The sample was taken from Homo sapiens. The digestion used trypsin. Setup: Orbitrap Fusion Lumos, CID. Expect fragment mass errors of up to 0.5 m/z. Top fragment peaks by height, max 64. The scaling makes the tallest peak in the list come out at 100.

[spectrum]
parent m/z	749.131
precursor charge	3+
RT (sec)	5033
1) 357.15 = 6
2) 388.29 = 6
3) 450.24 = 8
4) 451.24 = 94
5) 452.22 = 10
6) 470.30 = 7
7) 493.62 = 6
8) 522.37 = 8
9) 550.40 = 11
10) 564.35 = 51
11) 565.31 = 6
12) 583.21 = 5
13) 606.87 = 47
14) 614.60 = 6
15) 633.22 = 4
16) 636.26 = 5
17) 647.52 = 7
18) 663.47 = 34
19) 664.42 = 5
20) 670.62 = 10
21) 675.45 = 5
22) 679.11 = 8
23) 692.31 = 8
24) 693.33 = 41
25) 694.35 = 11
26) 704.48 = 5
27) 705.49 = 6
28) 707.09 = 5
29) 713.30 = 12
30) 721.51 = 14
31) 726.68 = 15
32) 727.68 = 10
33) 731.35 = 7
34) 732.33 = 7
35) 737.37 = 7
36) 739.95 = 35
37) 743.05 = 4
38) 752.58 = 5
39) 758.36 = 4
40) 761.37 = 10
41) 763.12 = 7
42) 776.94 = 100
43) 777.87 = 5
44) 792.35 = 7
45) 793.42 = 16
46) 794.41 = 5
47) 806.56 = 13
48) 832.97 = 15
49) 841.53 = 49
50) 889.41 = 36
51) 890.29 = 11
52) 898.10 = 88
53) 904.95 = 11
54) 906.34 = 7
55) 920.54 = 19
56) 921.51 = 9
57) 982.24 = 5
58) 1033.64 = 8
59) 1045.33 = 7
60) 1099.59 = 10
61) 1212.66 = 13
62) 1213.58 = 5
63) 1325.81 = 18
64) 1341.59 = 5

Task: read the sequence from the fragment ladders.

The neutral mass calculated from the precursor m/z 749.131 and charge 3+ is 2244.371 Da.

The y ladder begins at 19.018 (water plus a proton) and is read from the C-terminus:
y1 451.24: +432.22 = K(+304.21)
y2 564.35: +113.11 = L/I
y3 693.33: +128.98 = E
y4 806.56: +113.23 = L/I
y5 920.54: +113.98 = N
y6 1033.64: +113.10 = L/I
From the final y ion to the full peptide (MH+): 1211.74 = a gap, not read here

Here is the b series, read from the N-terminus and starting from a proton (1.007):
b 633.22: +632.21 = a gap, not read here
b 761.37: +128.15 = Q
b 889.41: +128.04 = Q
b 1099.59: +210.18 = a gap that may be L/I + P (this step gives no order)
b 1212.66: +113.07 = L/I
b 1325.81: +113.15 = L/I

Putting the steps together: [632.21 Da]QQ[210.18 Da]LLNLELK[TMTpro]. This is not a full sequence. Read L as L or I.

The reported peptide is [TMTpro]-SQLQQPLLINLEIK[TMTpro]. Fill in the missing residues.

632.21 = [TMTpro]-SQL (calculated 632.382)
210.18 = PL (calculated 210.137)
Its calculated mass is 2244.370 Da, and the precursor gives 2244.371.

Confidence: 99%
Peak annotations: 776.94 is b11(2+) | 451.24 is y1 | 898.10 is b13(2+) | 564.35 is y2 | 841.53 is b12(2+) | 606.87 is b8(2+) | 693.33 is y3 | 889.41 is b5 | 663.47 is b9(2+) | 920.54 is y5 | 1325.81 is b9 | 832.97 is b12-18(2+) or b12-17(2+) | 1212.66 is b8 | 806.56 is y4 | 890.29 is b5 iso1 | 550.40 is b7(2+) | 694.35 is y3 iso1 | 452.22 is y1 iso1 | 761.37 is b4 | 1099.59 is b7 | 921.51 is y5 iso1 | 679.11 is y9(2+) | 1033.64 is y6 | 565.31 is y2 iso1 | 675.45 is y3-18 | 1213.58 is b8 iso1 | 633.22 is b3